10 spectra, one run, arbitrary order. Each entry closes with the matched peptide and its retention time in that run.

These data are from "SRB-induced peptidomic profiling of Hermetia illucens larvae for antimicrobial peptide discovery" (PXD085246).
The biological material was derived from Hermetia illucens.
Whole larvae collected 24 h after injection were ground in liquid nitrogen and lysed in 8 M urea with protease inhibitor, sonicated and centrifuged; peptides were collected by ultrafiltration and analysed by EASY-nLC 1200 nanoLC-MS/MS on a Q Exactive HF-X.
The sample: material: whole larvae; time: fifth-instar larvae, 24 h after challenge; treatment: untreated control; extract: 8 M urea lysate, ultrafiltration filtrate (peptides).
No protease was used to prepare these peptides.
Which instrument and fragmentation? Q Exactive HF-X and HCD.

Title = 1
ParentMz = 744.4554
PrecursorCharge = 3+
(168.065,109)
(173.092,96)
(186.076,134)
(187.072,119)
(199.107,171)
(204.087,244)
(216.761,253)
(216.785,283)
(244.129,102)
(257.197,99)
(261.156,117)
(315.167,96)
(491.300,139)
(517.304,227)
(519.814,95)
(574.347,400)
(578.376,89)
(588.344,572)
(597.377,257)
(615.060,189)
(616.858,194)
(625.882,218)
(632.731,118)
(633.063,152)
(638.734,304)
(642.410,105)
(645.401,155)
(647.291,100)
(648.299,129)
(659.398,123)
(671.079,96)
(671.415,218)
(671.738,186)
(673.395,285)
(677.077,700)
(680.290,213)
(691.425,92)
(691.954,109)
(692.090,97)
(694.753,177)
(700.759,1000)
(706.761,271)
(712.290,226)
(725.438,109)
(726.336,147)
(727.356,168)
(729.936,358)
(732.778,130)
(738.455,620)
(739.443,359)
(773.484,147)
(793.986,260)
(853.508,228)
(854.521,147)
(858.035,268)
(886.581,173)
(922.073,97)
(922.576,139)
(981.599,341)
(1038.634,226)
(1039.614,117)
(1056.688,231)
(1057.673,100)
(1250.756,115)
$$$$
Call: KARLQGAQKGHGLLKKKADAL (prob. 99%)
Peak annotations: internal KAD at 315.167, b9²⁺ at 491.300, y5 at 517.304, b10²⁺ at 519.814, b11²⁺ at 588.344, b5 at 597.377, b12²⁺ at 616.858, y12²⁺ at 625.882, y6 at 645.401, b13²⁺ at 673.395, b7 at 725.438, b14²⁺ at 729.936, prec-H2O³⁺ at 738.455, y7 at 773.484, b15²⁺ at 793.986, b8 at 853.508, b16²⁺ at 858.035, y8 at 886.581, b17²⁺ at 922.073, b17²⁺ isotope at 922.576, b9 at 981.599, b10 at 1038.634, y10 at 1056.688, y12 at 1250.756
RT: 9.8 min

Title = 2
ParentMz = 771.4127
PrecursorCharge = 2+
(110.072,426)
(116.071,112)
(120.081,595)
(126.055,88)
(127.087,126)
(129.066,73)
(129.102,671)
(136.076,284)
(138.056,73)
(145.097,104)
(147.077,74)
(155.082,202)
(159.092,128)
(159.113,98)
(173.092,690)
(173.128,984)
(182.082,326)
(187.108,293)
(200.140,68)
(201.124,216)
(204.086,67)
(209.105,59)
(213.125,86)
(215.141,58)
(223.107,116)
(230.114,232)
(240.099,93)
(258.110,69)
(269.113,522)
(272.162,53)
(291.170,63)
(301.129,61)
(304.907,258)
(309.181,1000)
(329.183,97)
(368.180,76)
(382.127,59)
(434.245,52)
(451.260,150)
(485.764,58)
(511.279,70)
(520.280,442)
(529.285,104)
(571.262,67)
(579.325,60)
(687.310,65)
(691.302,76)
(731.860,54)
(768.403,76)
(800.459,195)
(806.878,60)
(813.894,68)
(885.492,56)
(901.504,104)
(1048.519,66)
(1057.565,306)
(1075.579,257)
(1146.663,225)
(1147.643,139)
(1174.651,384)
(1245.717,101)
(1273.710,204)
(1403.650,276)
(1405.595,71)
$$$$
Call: TAVARTSLTSSVVSY (prob. 99%)
Peak annotations: imm(Y) at 136.076, a2 at 145.097, b2-H2O at 155.082, b2 at 173.092, y1 at 182.082, y2 at 269.113, b3 at 272.162, y3 at 368.180, b9²⁺ at 451.260, b10-H2O²⁺ at 485.764, b11-H2O²⁺ at 529.285, b8 at 800.459, b9 at 901.504, b11-H2O at 1057.565, b11 at 1075.579, b12 at 1174.651, a13 at 1245.717, b13 at 1273.710
RT: 44.9 min

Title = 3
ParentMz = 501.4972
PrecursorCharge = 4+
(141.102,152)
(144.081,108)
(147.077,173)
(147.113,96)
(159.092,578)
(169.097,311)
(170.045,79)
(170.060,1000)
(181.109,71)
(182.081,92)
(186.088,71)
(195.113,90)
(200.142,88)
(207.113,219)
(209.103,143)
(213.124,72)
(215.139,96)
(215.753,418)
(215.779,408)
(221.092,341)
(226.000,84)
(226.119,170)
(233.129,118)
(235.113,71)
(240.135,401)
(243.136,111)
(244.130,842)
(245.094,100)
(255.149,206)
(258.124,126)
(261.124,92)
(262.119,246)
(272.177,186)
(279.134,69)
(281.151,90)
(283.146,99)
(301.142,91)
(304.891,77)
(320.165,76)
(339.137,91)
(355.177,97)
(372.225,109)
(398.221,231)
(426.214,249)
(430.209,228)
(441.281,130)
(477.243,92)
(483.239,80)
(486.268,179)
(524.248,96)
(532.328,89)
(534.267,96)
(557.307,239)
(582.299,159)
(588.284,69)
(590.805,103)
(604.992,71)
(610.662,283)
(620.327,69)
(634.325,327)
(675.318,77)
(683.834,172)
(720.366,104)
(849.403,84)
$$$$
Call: WIEAHPYKEEYANKPQ (prob. 99%)
Peak annotations: y1 at 147.077, imm(W) at 159.092, y2-H2O at 226.119, y2 at 244.130, a2 at 272.177, y3 at 372.225, internal YANK at 477.243, y4 at 486.268, y5 at 557.307, y11-NH3²⁺ at 675.318, y11²⁺ at 683.834, y6 at 720.366, y7 at 849.403
RT: 25.3 min

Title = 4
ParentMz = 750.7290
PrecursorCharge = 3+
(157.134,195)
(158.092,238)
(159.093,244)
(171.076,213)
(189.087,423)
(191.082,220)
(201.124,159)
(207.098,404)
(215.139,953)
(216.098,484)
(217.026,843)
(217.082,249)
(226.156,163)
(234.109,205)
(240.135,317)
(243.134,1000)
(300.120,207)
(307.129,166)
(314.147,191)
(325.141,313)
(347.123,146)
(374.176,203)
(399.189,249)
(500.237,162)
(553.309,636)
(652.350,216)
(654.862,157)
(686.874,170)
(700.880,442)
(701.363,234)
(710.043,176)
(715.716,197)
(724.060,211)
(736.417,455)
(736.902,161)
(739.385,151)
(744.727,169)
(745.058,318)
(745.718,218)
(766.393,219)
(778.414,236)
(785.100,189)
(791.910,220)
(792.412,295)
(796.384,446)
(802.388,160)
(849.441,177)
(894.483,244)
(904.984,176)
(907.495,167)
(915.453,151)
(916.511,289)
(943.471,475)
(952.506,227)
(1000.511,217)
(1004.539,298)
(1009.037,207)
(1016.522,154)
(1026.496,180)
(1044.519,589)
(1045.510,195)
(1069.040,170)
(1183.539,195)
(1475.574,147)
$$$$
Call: LEMIGRNETPSKKAKFWQS (prob. 99%)
Peak annotations: imm(W) at 159.093, a2 at 215.139, y2-H2O at 216.098, y2-NH3 at 217.082, y2 at 234.109, b2 at 243.134, b3 at 374.176, prec-H2O³⁺ at 744.727, prec-NH3³⁺ at 745.058, y6 at 766.393, b14²⁺ at 778.414, y7 at 894.483, b16-NH3²⁺ at 907.495, b8 at 943.471, b17-NH3²⁺ at 1000.511, y17²⁺ at 1004.539, b17²⁺ at 1009.037, a9 at 1016.522, b9-H2O at 1026.496, b9 at 1044.519, y18²⁺ at 1069.040
RT: 33.7 min

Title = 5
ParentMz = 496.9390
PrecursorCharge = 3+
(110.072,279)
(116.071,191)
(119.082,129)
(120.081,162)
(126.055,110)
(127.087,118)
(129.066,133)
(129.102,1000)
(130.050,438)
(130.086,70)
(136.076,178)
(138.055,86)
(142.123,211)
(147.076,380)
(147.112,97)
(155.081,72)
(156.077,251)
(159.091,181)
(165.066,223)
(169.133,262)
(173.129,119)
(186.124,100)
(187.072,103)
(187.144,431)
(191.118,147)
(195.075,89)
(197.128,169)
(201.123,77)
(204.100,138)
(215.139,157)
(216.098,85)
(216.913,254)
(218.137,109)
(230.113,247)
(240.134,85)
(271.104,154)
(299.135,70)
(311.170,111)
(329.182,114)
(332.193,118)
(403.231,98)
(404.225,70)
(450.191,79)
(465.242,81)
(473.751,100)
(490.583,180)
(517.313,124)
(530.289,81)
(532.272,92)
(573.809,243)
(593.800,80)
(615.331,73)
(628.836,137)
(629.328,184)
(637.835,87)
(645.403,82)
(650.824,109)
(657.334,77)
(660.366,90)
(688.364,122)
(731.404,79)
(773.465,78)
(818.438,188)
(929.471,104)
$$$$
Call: ITQSLQSAKEAKGQ (prob. 99%)
Peak annotations: y1-H2O at 129.066, y1-NH3 at 130.050, y1 at 147.076, y2-NH3 at 187.072, a2 at 187.144, b2-H2O at 197.128, y2 at 204.100, b2 at 215.139, internal QSL-H2O at 311.170, internal QSL at 329.182, y3 at 332.193, y4 at 403.231, y9-NH3²⁺ at 465.242, y9²⁺ at 473.751, y10²⁺ at 530.289, y5 at 532.272, y11²⁺ at 573.809, y12-H2O²⁺ at 628.836, y12-NH3²⁺ at 629.328, y12²⁺ at 637.835, y6 at 660.366, y13²⁺ at 688.364, y7 at 731.404, y8 at 818.438, y9-NH3 at 929.471
RT: 10.6 min

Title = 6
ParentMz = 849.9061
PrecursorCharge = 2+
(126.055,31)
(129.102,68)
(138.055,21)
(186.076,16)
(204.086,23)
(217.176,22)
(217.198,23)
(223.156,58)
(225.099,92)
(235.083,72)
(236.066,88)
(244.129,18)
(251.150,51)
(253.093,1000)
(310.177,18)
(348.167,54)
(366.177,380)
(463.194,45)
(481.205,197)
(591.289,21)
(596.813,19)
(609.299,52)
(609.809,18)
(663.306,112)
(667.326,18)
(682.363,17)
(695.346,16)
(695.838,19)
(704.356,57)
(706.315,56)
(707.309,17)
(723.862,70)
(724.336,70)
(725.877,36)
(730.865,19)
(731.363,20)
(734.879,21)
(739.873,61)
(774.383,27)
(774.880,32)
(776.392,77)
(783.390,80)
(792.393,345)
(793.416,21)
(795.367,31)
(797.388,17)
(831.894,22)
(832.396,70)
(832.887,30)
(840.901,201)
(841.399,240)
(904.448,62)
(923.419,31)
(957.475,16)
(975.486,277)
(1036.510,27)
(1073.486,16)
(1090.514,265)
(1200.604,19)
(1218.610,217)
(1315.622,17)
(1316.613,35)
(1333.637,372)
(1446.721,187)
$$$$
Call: DHIDKDAQIRSQASD (prob. 99%)
Peak annotations: internal HI-CO at 223.156, a2 at 225.099, b2-H2O at 235.083, internal DK at 244.129, internal HI at 251.150, b2 at 253.093, b3-H2O at 348.167, b3 at 366.177, b4-H2O at 463.194, b4 at 481.205, b5-H2O at 591.289, b10²⁺ at 596.813, b5 at 609.299, y11²⁺ at 609.809, y6 at 663.306, y12²⁺ at 667.326, b12-H2O²⁺ at 695.346, b12-NH3²⁺ at 695.838, b12²⁺ at 704.356, b6-H2O at 706.315, y13²⁺ at 723.862, b13-H2O²⁺ at 730.865, b13-NH3²⁺ at 731.363, b13²⁺ at 739.873, b14-H2O²⁺ at 774.383, b14-NH3²⁺ at 774.880, y7 at 776.392, b14²⁺ at 783.390, y14²⁺ at 792.393, b7 at 795.367, prec-H2O²⁺ at 840.901, prec-NH3²⁺ at 841.399, y8 at 904.448, b8 at 923.419, y9-H2O at 957.475, y9 at 975.486, b9 at 1036.510, y10-NH3 at 1073.486, y10 at 1090.514, y11-H2O at 1200.604, y11 at 1218.610, y12-H2O at 1315.622, y12-NH3 at 1316.613, y12 at 1333.637, y13 at 1446.721
RT: 10.8 min

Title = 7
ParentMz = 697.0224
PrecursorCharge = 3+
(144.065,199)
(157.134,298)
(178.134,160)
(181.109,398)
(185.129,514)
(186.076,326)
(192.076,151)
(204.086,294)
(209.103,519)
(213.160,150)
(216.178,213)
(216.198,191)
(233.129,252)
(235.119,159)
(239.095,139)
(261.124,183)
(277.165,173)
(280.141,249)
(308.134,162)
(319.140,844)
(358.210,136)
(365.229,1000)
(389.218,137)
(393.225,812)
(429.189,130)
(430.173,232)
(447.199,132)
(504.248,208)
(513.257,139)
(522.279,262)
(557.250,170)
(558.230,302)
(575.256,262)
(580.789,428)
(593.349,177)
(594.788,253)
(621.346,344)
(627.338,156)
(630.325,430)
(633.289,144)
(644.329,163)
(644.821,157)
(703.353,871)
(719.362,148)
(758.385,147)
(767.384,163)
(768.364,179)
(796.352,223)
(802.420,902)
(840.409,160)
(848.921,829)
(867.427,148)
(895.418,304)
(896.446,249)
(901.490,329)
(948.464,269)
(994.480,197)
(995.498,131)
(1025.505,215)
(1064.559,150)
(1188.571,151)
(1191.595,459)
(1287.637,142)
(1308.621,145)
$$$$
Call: IAAHPYKDEYVVKQQHY (prob. 99%)
Peak annotations: a2 at 157.134, internal AH-CO at 181.109, b2 at 185.129, internal AH at 209.103, internal PY-CO at 233.129, internal HP at 235.119, internal PY at 261.124, internal AAH at 280.141, y2 at 319.140, a4 at 365.229, internal PYK at 389.218, b4 at 393.225, y3-H2O at 429.189, y3-NH3 at 430.173, y3 at 447.199, b9-H2O²⁺ at 504.248, b9²⁺ at 513.257, internal KQQH at 522.279, y4-H2O at 557.250, y4-NH3 at 558.230, y4 at 575.256, b10²⁺ at 594.788, internal PYKDE at 633.289, b11²⁺ at 644.329, y5 at 703.353, internal PYKDEY at 796.352, y6 at 802.420, y13-NH3²⁺ at 840.409, y13²⁺ at 848.921, y7 at 901.490, b9 at 1025.505, y8 at 1064.559, b10 at 1188.571, b11 at 1287.637, y10 at 1308.621
RT: 21.0 min

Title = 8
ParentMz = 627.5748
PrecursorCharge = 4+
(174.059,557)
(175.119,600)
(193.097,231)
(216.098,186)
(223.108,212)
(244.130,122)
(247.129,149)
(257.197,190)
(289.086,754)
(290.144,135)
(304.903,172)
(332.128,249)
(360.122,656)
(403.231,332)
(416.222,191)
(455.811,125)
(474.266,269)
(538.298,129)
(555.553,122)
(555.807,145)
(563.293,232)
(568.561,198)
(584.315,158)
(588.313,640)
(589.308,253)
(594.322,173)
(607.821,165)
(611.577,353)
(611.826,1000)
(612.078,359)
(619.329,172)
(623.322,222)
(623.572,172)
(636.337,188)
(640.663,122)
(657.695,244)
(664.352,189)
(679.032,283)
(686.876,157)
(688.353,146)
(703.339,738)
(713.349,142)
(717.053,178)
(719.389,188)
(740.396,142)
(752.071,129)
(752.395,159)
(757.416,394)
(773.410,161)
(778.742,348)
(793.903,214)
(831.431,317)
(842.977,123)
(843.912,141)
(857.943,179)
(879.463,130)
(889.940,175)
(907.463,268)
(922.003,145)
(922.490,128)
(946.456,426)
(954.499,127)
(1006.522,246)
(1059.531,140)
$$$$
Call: [Acetyl]-MDAIKKKM[Oxidation]QGMKIDKDNALDR (prob. 95%)
Peak annotations: b1 at 174.059, y1 at 175.119, internal DK at 244.130, internal KK at 257.197, b2 at 289.086, y2 at 290.144, a3 at 332.128, b3 at 360.122, y3 at 403.231, y7²⁺ at 416.222, y4 at 474.266, y19⁴⁺ at 555.553, y19⁴⁺ isotope at 555.807, y20⁴⁺ at 584.315, y5 at 588.313, y10²⁺ at 594.322, prec-CH4SO⁴⁺ at 611.577, prec-CH4SO⁴⁺ isotope at 611.826, prec-CH4SO⁴⁺ 2nd isotope at 612.078, prec-NH3⁴⁺ at 623.322, prec-NH3⁴⁺ isotope at 623.572, y16³⁺ at 636.337, b16³⁺ at 640.663, y17³⁺ at 679.032, y12²⁺ at 688.353, y6 at 703.339, y19³⁺ at 740.396, y13²⁺ at 752.395, y20³⁺ at 778.742, y7 at 831.431, y15-CH4SO²⁺ at 857.943, y15²⁺ at 889.940, y8 at 946.456, y9 at 1059.531
RT: 35.8 min

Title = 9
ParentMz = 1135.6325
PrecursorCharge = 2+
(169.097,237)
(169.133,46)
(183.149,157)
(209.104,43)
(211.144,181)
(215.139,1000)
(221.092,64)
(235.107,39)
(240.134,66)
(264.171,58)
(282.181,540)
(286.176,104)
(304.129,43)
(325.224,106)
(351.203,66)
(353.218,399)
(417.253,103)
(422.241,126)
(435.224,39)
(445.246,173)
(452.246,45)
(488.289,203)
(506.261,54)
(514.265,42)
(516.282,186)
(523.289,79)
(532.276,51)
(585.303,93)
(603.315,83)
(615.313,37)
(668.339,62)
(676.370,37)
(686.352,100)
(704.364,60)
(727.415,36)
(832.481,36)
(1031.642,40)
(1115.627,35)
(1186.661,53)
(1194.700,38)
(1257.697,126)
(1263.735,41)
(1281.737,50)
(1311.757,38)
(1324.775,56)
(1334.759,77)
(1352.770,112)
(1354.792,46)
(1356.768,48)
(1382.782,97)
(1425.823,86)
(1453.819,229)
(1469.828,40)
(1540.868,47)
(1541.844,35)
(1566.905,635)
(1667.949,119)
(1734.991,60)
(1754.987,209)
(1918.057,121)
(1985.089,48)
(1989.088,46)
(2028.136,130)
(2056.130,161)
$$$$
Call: APLAYSTPLVAARAAPLAYSAPV (prob. 99%)
Peak annotations: b2 at 169.097, internal PL-CO at 183.149, internal PL at 211.144, y2 at 215.139, internal AY at 235.107, internal AAP at 240.134, b3-H2O at 264.171, b3 at 282.181, y3 at 286.176, a4 at 325.224, b4 at 353.218, internal LAYS at 435.224, internal PLAY at 445.246, a5 at 488.289, b5 at 516.282, internal PLAYS at 532.276, b6-H2O at 585.303, b6 at 603.315, a7 at 676.370, b7-H2O at 686.352, b7 at 704.364, b15²⁺ at 727.415, b17²⁺ at 832.481, y11 at 1115.627, y12 at 1186.661, y13 at 1257.697, b13 at 1311.757, a14 at 1354.792, y14 at 1356.768, b14 at 1382.782, a15 at 1425.823, b15 at 1453.819, y16 at 1566.905, y17 at 1667.949, b18 at 1734.991, y18 at 1754.987, y19 at 1918.057, b20 at 1985.089, y20 at 1989.088, a21 at 2028.136, b21 at 2056.130
RT: 70.7 min

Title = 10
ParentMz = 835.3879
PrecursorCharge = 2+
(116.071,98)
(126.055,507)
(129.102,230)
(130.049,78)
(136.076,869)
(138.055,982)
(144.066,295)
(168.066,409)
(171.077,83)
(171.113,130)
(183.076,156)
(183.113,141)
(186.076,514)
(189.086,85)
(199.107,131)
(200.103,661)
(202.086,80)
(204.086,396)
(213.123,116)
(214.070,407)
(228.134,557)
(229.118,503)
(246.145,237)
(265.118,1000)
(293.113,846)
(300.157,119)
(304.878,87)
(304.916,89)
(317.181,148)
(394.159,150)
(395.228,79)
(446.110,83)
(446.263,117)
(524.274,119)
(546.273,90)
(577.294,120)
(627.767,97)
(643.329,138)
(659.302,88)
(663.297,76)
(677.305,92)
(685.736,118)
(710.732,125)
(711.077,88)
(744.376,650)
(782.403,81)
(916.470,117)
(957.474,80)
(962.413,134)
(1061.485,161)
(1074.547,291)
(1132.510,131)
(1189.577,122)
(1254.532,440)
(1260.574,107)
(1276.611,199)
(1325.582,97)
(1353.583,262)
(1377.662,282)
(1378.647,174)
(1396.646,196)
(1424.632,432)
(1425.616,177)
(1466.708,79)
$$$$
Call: YETSDGTSRQEVAQV (prob. 99%)
Peak annotations: imm(Y) at 136.076, y2-H2O at 228.134, y2-NH3 at 229.118, y2 at 246.145, a2 at 265.118, b2 at 293.113, y3-NH3 at 300.157, y3 at 317.181, b3 at 394.159, b11²⁺ at 627.767, b12²⁺ at 677.305, y8 at 916.470, y10 at 1074.547, y11 at 1189.577, b11 at 1254.532, y12 at 1276.611, b12 at 1353.583, y13 at 1377.662, b13 at 1424.632
RT: 23.3 min